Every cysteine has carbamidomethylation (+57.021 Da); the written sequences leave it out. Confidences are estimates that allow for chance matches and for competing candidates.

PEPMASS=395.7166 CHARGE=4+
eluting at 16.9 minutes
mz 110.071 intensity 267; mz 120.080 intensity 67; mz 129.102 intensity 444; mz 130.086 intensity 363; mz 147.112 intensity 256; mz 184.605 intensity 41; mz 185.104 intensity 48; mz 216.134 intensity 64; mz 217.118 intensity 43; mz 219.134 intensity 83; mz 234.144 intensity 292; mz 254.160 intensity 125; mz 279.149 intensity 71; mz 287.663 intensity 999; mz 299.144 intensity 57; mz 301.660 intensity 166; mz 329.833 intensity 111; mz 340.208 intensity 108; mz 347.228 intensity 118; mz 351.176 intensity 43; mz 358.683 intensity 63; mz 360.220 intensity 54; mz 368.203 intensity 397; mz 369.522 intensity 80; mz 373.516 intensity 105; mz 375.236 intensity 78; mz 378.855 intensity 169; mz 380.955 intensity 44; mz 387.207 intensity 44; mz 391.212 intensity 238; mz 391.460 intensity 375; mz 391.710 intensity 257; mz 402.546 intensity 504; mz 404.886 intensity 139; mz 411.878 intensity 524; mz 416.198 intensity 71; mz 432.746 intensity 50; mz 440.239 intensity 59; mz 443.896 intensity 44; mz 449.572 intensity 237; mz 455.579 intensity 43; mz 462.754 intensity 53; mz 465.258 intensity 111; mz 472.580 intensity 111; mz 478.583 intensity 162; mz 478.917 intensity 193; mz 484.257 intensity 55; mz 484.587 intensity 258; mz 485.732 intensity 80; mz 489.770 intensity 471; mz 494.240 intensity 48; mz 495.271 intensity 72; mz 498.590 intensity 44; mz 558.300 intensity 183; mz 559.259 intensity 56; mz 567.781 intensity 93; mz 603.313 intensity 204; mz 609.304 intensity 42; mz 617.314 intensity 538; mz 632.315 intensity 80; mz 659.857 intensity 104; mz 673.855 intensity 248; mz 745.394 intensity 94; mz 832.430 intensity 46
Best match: PRNPHNDRFVLSK
ID confidence: 99%
Bonds covered: 11 of 12
Species: Homo sapiens
Observed mass: 1578.837 Da
Order not fixed by the main ion series: P1-R2
Fragment ions:
mz 110.071 intensity 267 <imm. H>; mz 120.080 intensity 67 <imm. F>; mz 129.102 intensity 444 <y1-H2O>; mz 130.086 intensity 363 <y1-NH3>; mz 147.112 intensity 256 <y1>; mz 184.605 intensity 41 <b3++>; mz 185.104 intensity 48 <n/a>; mz 216.134 intensity 64 <y2-H2O>; mz 217.118 intensity 43 <y2-NH3>; mz 219.134 intensity 83 <n/a>; mz 234.144 intensity 292 <y2>; mz 254.160 intensity 125 <b2>; mz 279.149 intensity 71 <n/a>; mz 287.663 intensity 999 <n/a>; mz 299.144 intensity 57 <n/a>; mz 301.660 intensity 166 <b5++>; mz 329.833 intensity 111 <b8+++>; mz 340.208 intensity 108 <a3>; mz 347.228 intensity 118 <y3>; mz 351.176 intensity 43 <b3-NH3>; mz 358.683 intensity 63 <b6++>; mz 360.220 intensity 54 <n/a>; mz 368.203 intensity 397 <b3>; mz 369.522 intensity 80 <n/a>; mz 373.516 intensity 105 <n/a>; mz 375.236 intensity 78 <y6++>; mz 378.855 intensity 169 <b9+++>; mz 380.955 intensity 44 <n/a>; mz 387.207 intensity 44 <n/a>; mz 391.212 intensity 238 <p-H2O++++>; mz 391.460 intensity 375 <p-NH3++++>; mz 391.710 intensity 257 <p-NH3++++ iso1>; mz 402.546 intensity 504 <n/a>; mz 404.886 intensity 139 <y10+++>; mz 411.878 intensity 524 <b10+++>; mz 416.198 intensity 71 <b7++>; mz 432.746 intensity 50 <y7++>; mz 440.239 intensity 59 <n/a>; mz 443.896 intensity 44 <n/a>; mz 449.572 intensity 237 <b11+++>; mz 455.579 intensity 43 <n/a>; mz 462.754 intensity 53 <n/a>; mz 465.258 intensity 111 <b4>; mz 472.580 intensity 111 <n/a>; mz 478.583 intensity 162 <b12+++>; mz 478.917 intensity 193 <b12+++ iso1>; mz 484.257 intensity 55 <n/a>; mz 484.587 intensity 258 <n/a>; mz 485.732 intensity 80 <b8-NH3++>; mz 489.770 intensity 471 <y8++>; mz 494.240 intensity 48 <n/a>; mz 495.271 intensity 72 <n/a>; mz 498.590 intensity 44 <n/a>; mz 558.300 intensity 183 <y9++>; mz 559.259 intensity 56 <n/a>; mz 567.781 intensity 93 <b9++>; mz 603.313 intensity 204 <n/a>; mz 609.304 intensity 42 <n/a>; mz 617.314 intensity 538 <b10++>; mz 632.315 intensity 80 <n/a>; mz 659.857 intensity 104 <n/a>; mz 673.855 intensity 248 <b11++>; mz 745.394 intensity 94 <n/a>; mz 832.430 intensity 46 <n/a>

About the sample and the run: Organism(s): Homo sapiens. Fragmentation mode: HCD.